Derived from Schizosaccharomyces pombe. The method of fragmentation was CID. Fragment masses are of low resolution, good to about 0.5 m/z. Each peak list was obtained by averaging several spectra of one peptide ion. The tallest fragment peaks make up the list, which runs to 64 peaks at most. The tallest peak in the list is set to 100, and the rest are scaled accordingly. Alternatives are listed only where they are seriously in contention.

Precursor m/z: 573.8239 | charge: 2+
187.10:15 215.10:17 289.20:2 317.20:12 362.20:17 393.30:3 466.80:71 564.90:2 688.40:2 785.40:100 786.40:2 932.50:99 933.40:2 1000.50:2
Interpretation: TLFPVEEAIK
Assignment confidence: 90%
Monoisotopic mass: 1145.6332 Da
Backbone bonds with an ion: 4 of 9
Taxon: Schizosaccharomyces pombe
Fragment ions:
187.10	a2
215.10	b2
362.20	b3
393.30	y7++
466.80	y8++
564.90	precursor-H2O++
688.40	y6
785.40	y7
786.40	y7 13C
932.50	y8
933.40	y8 13C
1000.50	b9